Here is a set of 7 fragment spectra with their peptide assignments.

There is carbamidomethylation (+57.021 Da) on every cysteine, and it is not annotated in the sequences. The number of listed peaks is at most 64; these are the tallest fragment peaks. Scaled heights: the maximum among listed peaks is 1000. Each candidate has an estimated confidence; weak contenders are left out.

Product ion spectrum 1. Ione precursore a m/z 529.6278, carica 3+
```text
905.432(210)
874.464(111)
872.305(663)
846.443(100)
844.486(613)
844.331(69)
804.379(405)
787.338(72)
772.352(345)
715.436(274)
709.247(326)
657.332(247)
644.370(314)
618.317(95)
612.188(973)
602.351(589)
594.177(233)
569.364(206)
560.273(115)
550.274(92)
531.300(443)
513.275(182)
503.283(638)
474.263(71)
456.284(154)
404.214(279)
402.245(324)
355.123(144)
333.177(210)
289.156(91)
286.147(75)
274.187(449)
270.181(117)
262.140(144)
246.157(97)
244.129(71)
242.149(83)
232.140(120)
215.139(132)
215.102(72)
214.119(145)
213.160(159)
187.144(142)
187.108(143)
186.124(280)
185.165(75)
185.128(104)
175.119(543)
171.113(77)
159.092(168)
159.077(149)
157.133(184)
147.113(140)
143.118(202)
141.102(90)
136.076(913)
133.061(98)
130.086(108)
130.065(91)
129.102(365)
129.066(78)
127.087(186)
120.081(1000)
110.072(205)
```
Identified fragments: y1+ = 175.119, y2+ = 232.140, b2+ = 244.129, y4+ = 402.245, b4+ = 456.284, y5-NH3+ = 513.275, b5+ = 569.364, y8+ = 804.379, y9+ = 905.432
Candidates, best first:
#1 DKVIIITGGCQGLGR	fairly confident, 90%
Cleavages seen: 8 of 14
Observed mass: 1585.862 Da

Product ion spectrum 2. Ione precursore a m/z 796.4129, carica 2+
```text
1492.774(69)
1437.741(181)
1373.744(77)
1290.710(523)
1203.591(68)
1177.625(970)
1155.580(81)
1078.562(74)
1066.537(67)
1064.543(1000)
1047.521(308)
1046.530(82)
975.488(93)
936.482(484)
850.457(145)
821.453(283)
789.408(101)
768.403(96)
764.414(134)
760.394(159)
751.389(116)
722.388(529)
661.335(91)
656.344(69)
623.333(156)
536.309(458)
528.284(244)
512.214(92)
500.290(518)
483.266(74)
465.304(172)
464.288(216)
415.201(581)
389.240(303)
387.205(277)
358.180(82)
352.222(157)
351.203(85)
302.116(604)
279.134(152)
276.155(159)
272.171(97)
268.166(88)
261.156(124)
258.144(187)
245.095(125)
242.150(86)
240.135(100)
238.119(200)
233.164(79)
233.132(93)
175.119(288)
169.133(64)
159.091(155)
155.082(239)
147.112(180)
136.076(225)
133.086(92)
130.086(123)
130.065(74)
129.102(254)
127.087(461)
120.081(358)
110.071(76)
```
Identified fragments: immonium F = 120.081, a2+ = 127.087, y1-H2O+ = 129.102, y1-NH3+ = 130.086, y1+ = 147.112, b2+ = 155.082, immonium W = 159.091, b3-CH4SO+ = 238.119, int. LQ = 242.150, int. PM(ox) = 245.095, y2-H2O+ = 258.144, y2+ = 276.155, b3+ = 302.116, b4-CH4SO+ = 351.203, int. PM(ox)L = 358.180, a4+ = 387.205, y3+ = 389.240, b4+ = 415.201, b5-CH4SO+ = 464.288, a5+ = 500.290, b5+ = 528.284, y4+ = 536.309, b6+ = 656.344, y5+ = 722.388, precursor-CH4SO++ = 764.414, y6+ = 821.453, y7+ = 936.482, y8-H2O+ = 1046.530, y8-NH3+ = 1047.521, y8+ = 1064.543, y9+ = 1177.625, b10+ = 1203.591, y10+ = 1290.710, y11-CH4SO+ = 1373.744, y11+ = 1437.741
Candidates, best first:
#1 GPM(ox)LLQDVWFLEK	confident, 99%
Cleavages seen: 11 of 12
Source protein: Catalase A (katA, O52762)
Observed mass: 1590.811 Da

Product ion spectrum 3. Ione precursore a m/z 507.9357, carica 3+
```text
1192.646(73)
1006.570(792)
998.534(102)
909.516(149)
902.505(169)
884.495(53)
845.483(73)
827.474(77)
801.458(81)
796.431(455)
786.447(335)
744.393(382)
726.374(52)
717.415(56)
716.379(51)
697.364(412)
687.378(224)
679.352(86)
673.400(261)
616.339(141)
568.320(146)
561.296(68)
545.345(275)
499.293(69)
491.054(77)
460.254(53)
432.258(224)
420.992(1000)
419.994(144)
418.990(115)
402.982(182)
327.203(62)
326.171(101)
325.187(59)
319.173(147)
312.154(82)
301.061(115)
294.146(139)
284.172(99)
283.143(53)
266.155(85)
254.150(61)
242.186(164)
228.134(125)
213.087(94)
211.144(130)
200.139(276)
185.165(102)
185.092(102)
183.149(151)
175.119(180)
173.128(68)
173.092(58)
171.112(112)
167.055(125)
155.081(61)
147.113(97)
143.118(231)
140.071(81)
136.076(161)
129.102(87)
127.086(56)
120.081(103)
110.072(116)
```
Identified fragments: immonium H = 110.072, y1-H2O+ = 129.102, y1+ = 147.113, b2-H2O+ = 213.087, y2+ = 284.172, b3-H2O+ = 312.154, int. DPL = 326.171, y10++ = 561.296, y5+ = 568.320, y6-H2O+ = 679.352, y6+ = 697.364, b7+ = 726.374, y7+ = 796.431, y8+ = 909.516, y9+ = 1006.570
Candidates, best first:
#1 ETVADPLVEGQVHK	confident, 99%
Cleavages seen: 8 of 13
Source protein: NADH-quinone oxidoreductase subunit B (nuoB, Q9I0K0)
Observed mass: 1520.785 Da

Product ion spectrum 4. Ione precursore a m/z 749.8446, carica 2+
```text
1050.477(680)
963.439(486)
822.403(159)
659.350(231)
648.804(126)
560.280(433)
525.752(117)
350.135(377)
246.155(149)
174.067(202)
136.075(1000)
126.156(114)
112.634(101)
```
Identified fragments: immonium Y = 136.075, b3+ = 350.135, y9++ = 525.752, y8+ = 963.439, y9+ = 1050.477
Candidates, best first:
#1 ADYVSPYQGQENK	fairly confident, 90%
Cleavages seen: 3 of 12
Observed mass: 1497.675 Da

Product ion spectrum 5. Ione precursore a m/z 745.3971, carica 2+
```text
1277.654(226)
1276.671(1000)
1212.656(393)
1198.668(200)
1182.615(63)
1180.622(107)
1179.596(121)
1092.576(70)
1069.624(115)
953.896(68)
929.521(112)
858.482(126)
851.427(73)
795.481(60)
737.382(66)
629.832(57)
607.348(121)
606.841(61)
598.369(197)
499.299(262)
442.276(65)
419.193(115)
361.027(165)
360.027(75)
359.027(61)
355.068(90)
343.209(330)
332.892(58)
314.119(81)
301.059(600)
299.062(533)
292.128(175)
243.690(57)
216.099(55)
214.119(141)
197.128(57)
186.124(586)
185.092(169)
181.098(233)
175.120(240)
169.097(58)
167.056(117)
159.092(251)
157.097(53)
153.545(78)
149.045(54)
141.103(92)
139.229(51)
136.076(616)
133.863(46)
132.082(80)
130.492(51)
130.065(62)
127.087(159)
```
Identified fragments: immonium Y = 136.076, int. PA-CO = 141.103, int. VG = 157.097, int. PA = 169.097, y1+ = 175.120, int. PS = 185.092, a2+ = 186.124, int. VP = 197.128, b2+ = 214.119, y3+ = 343.209, int. PSYA = 419.193, y4+ = 442.276, y5+ = 499.299, y6+ = 598.369, y12-H2O++ = 629.832, y8+ = 858.482, y9+ = 929.521, y10+ = 1092.576, y11+ = 1179.596, y12+ = 1276.671
Candidates, best first:
#1 NVPSYALM(ox)VGVPAR	confident, 99%
Cleavages seen: 10 of 13
Source protein: UDP-2-acetamido-3-amino-2,3-dideoxy-D-glucuronate N-acetyltransferase (wbpD, G3XD01)
Observed mass: 1488.780 Da

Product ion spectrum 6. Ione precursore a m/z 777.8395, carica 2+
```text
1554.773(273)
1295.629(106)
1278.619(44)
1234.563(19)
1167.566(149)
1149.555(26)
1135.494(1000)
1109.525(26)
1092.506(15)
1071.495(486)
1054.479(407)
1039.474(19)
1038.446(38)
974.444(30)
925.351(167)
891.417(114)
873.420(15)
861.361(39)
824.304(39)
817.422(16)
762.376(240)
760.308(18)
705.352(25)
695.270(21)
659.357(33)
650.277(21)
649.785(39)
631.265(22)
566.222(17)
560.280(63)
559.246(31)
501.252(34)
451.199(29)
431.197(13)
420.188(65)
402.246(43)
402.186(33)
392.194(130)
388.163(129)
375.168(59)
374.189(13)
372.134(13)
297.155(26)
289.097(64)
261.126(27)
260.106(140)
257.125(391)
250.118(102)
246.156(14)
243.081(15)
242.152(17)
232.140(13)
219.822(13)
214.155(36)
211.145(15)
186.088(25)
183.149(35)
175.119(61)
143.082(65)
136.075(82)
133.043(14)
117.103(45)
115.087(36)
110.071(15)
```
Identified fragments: a2+ = 115.087, immonium Y = 136.075, b2+ = 143.082, y1+ = 175.119, b3+ = 257.125, int. NYP = 375.168, a4+ = 392.194, b4+ = 420.188, y3+ = 451.199, y9-H2O++ = 559.246, y4+ = 566.222, y5-CH4SO+ = 631.265, y10++ = 649.785, y5+ = 695.270, y6-CH4SO+ = 760.308, y6+ = 824.304, y7-CH4SO+ = 861.361, y7+ = 925.351, y8-CH4SO+ = 974.444, y8+ = 1038.446, y9-CH4SO+ = 1071.495, y9+ = 1135.494, y10-CH4SO+ = 1234.563
Candidates, best first:
#1 AANYPLTEEDM(ox)ER	confident, 99%
Cleavages seen: 10 of 12
Source protein: Putative phosphoenolpyruvate synthase regulatory protein (PA1769, Q9I2X0)
Observed mass: 1553.664 Da

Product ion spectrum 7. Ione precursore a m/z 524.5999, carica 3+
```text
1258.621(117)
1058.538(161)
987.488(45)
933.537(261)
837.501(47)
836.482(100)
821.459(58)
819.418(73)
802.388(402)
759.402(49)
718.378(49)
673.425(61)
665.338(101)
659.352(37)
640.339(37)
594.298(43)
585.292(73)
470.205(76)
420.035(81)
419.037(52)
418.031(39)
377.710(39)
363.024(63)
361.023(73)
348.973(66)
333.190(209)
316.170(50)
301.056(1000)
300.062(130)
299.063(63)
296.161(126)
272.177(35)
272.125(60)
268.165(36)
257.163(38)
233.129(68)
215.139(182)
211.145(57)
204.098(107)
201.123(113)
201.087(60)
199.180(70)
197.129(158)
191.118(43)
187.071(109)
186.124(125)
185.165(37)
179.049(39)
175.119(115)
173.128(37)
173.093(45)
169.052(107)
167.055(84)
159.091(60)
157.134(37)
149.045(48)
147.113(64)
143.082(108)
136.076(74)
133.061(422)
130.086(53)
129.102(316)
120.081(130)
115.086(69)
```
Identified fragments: y1-H2O+ = 129.102, y1-NH3+ = 130.086, y1+ = 147.113, immonium W = 159.091, a2+ = 215.139, int. AGK = 257.163, int. AAE = 272.125, b3-H2O+ = 296.161, y2-NH3+ = 316.170, y2+ = 333.190, int. PAWD = 470.205, b6+ = 585.292, y10++ = 594.298, y12++ = 665.338, y6+ = 802.388, y8+ = 987.488, y9+ = 1058.538, y11+ = 1258.621
Candidates, best first:
#1 ELAAEAGKPAWDWK	confident, 99%
Cleavages seen: 8 of 13
Source protein: Polyribonucleotide nucleotidyltransferase (pnp, Q9HV59)
Observed mass: 1570.778 Da

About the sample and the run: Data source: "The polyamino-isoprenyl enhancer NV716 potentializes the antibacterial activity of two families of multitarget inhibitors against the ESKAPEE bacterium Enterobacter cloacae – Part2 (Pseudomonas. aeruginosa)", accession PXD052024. Organism(s): Pseudomonas aeruginosa BWHPSA046. The peptides come from proteins digested with trypsin. For these measurements the instrument was Q Exactive Plus. Fragment m/z values are singly charged equivalents where a charge could be assigned, and as recorded otherwise.